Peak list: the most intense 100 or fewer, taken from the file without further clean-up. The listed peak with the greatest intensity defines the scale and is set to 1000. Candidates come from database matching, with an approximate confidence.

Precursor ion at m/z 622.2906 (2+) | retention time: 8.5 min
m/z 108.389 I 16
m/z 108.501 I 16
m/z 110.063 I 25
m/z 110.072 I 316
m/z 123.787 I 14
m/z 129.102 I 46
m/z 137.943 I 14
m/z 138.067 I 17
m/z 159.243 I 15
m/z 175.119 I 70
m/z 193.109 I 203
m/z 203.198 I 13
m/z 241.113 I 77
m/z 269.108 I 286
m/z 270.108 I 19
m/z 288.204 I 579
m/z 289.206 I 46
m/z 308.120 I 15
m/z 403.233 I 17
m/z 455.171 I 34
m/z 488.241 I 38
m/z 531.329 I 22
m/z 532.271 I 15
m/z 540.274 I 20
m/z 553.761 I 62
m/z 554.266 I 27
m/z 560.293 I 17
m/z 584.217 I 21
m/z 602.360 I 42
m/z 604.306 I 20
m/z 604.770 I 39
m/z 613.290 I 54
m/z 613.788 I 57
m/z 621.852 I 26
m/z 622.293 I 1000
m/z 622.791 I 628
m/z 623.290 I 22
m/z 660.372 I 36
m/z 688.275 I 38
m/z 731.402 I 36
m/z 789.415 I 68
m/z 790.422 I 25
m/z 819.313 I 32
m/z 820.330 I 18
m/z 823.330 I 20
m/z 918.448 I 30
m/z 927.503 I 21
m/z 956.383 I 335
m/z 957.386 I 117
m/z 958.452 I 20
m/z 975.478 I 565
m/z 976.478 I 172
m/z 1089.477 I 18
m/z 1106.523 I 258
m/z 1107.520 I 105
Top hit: HMGEEKEDIR
Estimated probability: 0.90
Modifications: none
Elemental formula: C50H82N16O19S
Monoisotopic mass: 1242.5663 Da
Mass error: +0.3 ppm
Matched intensity: 87%
Bond coverage: 9 of 9
From protein: Glutamate synthase (C3Y92_19820, A0A4P6HPY1)
Protein positions: 131-140
Precursor neutral mass: 1242.567 Da
Residues the ladder does not order: none
Labelled peaks: immonium H at 110.07, y1 at 175.12, a2 at 241.11, b2 at 269.11, y2 at 288.20, y2 M+1 at 289.21, b3-H2O at 308.12, y3 at 403.23, b4 at 455.17, y8++ at 488.24, y4 at 532.27, y9++ at 553.76, y9++ M+1 at 554.27, b5 at 584.22, parent-H2O++ at 613.29, parent-NH3++ at 613.79, parent++ at 622.29, parent++ M+1 at 622.79, parent++ M+2 at 623.29, y5 at 660.37, y6 at 789.42, y6 M+1 at 790.42, y7 at 918.45, b8 at 956.38, b8 M+1 at 957.39, y8-NH3 at 958.45, y8 at 975.48, y8 M+1 at 976.48, y9 at 1106.52, y9 M+1 at 1107.52

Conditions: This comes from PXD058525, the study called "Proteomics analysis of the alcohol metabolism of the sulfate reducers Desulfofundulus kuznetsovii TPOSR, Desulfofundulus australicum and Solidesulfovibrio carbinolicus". Conditions of this sample: material: cells; genotype: wild type; treatment: electron donor: methanol; dose: 20 mM; medium: sulfate basal medium with cobalt and vitamin B12; time: mid-exponential phase. Protease for the digest: trypsin. Instrument: Orbitrap Exploris 480, HCD.